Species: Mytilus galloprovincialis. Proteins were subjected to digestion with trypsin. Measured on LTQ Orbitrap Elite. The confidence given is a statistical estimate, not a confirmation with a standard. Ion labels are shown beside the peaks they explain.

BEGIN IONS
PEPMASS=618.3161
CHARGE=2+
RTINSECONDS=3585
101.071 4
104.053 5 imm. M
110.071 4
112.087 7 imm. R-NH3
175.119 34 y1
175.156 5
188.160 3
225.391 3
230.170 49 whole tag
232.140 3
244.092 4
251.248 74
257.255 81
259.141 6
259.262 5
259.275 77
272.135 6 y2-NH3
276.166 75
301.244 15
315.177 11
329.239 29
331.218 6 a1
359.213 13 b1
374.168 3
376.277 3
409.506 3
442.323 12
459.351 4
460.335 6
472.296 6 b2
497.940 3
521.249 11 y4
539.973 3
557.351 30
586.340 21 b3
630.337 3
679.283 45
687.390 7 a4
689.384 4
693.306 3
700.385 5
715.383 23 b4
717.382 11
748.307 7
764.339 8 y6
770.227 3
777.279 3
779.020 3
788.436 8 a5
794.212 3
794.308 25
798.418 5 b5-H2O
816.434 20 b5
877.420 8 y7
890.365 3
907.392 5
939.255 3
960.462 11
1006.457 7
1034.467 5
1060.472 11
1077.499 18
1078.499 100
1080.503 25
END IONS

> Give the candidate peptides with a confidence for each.
- (tmt)-ELNETMNR, very strong

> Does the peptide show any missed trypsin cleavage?
Zero missed sites.

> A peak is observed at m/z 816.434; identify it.
What appears at m/z 816.434 is b5, namely the first 5 residues (ELNET), charge 1+.

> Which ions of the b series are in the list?
b1, b2, b3, b4 and b5.

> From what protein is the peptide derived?
Vacuolar protein sorting-associated protein 28 homolog (MGAL_10B022490, A0A8B6CDX0), residues 155 to 162.